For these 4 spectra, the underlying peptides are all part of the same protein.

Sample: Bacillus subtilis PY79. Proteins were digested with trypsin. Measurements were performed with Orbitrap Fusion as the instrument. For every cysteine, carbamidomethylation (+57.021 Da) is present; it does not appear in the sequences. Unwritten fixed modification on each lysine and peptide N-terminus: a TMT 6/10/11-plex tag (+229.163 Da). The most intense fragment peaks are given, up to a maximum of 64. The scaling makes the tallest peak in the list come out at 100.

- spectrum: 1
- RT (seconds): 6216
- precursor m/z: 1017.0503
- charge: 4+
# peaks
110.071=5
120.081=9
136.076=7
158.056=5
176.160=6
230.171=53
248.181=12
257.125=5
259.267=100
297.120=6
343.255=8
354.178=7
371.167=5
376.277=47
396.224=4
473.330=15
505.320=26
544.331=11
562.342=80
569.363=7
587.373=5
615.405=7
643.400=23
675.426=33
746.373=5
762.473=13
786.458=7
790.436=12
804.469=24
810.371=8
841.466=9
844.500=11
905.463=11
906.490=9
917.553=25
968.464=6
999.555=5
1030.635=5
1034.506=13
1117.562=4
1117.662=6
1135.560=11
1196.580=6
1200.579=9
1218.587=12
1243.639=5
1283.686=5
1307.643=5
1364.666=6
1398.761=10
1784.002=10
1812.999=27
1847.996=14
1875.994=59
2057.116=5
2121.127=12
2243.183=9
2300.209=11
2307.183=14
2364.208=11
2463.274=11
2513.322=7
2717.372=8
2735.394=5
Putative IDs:
- INSVM(+15.99)DETTAGPGKPFGEGVNASLTSLLELGEK 0.99
Assignments:
y1 +K: 376.277
y2 +E: 505.320
y3 +G: 562.342
y4 +L: 675.426
y5 +E: 804.469
y6 +L: 917.553
y7 +L: 1030.635
y8 +S: 1117.662
b1 +I: 343.255
b3 +NS: 544.331
b4 +V: 643.400
b5 +M(+15.99): 790.436
b6 +D: 905.463
b7 +E: 1034.506
b8 +T: 1135.560
b10 +TA: 1307.643
b11 +G: 1364.666
b14 +PGK: 1875.994
y5-18: 786.458
b6-64: 841.466
b9-18: 1218.587
b10-64: 1243.639
b23-17: 2717.372
a4: 615.405
a14: 1847.996
internal GPGK: 569.363
F immonium: 120.081
whole tag: 230.171

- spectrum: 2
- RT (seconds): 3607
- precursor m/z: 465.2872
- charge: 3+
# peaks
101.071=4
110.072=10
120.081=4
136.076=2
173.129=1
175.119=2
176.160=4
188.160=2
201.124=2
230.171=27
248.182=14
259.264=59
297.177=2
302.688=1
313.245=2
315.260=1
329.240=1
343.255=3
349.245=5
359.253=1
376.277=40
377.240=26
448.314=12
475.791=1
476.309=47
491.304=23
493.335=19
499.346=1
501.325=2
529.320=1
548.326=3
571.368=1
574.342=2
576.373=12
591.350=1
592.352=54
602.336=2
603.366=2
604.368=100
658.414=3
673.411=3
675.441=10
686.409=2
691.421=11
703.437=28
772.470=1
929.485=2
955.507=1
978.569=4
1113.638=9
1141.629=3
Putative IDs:
- FVQVVTDK 0.99
Assignments:
y1 +K: 376.277
y2 +D: 491.304
y3 +T: 592.352
y4 +V: 691.421
b1 +F: 377.240
b2 +V: 476.309
b3 +Q: 604.368
b4 +V: 703.437
y1-17: 359.253
y3-18: 574.342
y4-18: 673.411
b4-17: 686.409
a1: 349.245
a2: 448.314
a3: 576.373
a4: 675.441
internal VT-28: 173.129
internal VT: 201.124
Q immonium: 101.071
F immonium: 120.081
whole tag: 230.171

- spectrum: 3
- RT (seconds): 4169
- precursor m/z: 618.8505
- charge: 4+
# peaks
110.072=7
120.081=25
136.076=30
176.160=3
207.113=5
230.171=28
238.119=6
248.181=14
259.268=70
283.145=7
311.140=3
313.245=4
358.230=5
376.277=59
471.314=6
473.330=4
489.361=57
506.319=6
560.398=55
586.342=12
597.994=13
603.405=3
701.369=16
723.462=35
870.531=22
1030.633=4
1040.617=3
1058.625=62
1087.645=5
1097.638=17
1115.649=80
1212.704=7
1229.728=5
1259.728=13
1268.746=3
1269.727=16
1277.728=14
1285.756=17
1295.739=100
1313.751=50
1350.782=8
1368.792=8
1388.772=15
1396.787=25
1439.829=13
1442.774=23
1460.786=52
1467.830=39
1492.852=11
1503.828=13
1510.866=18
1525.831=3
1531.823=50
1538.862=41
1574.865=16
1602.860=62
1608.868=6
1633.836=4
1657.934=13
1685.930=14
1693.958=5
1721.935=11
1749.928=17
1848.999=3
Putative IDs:
- GAIDDKGPTM(+15.99)AAFYALK 0.99
Assignments:
y1 +K: 376.277
y2 +L: 489.361
y3 +A: 560.398
y4 +Y: 723.462
y5 +F: 870.531
b2 +GA: 358.230
b3 +I: 471.314
b4 +D: 586.342
b5 +D: 701.369
b6 +K: 1058.625
b7 +G: 1115.649
b8 +P: 1212.704
b9 +T: 1313.751
b10 +M(+15.99): 1460.786
b11 +A: 1531.823
b12 +A: 1602.860
b13 +F: 1749.928
b6-18: 1040.617
b7-18: 1097.638
b9-18: 1295.739
b10-64: 1396.787
b10-18: 1442.774
b11-64: 1467.830
b12-64: 1538.862
b13-64: 1685.930
b14-64: 1848.999
a6: 1030.633
a9: 1285.756
a11: 1503.828
a12: 1574.865
a13: 1721.935
internal FY-28: 283.145
internal FY: 311.140
F immonium: 120.081
Y immonium: 136.076
whole tag: 230.171

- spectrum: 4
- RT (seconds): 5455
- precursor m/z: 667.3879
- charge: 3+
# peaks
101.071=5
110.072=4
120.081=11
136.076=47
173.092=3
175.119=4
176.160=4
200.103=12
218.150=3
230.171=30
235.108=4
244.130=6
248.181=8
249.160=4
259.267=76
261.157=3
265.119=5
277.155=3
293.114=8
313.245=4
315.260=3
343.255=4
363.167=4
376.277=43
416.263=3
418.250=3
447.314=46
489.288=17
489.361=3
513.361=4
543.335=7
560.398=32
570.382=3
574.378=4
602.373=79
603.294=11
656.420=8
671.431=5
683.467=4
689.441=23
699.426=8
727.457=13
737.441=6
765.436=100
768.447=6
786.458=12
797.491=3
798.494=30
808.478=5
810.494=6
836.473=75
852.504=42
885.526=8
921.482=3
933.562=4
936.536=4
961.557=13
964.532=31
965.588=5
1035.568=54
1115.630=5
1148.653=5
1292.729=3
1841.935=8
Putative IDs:
- STALYAQAIYELAK 0.99
Assignments:
y1 +K: 376.277
y2 +A: 447.314
y3 +L: 560.398
y4 +E: 689.441
y5 +Y: 852.504
y6 +I: 965.588
b2 +ST: 418.250
b3 +A: 489.288
b4 +L: 602.373
b5 +Y: 765.436
b6 +A: 836.473
b7 +Q: 964.532
b8 +A: 1035.568
b9 +I: 1148.653
y4-18: 671.431
a4: 574.378
a5: 737.441
a6: 808.478
a7: 936.536
internal TA: 173.092
internal AQ: 200.103
internal YA: 235.108
internal LY-28: 249.160
internal YE-28: 265.119
internal LY: 277.155
internal YE: 293.114
internal YAQ: 363.167
Q immonium: 101.071
Y immonium: 136.076
whole tag: 230.171

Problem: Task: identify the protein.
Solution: Putative dipeptidase YtjP (ytjP, O34944).

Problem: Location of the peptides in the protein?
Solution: INSVMDETTAGPGKPFGEGVNASLTSLLELGEK (24-56), GAIDDKGPTMAAFYALK (113-129), FVQVVTDK (298-305), STALYAQAIYELAK (450-463).

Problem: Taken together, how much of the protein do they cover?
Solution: 72 of 463 residues covered (16%).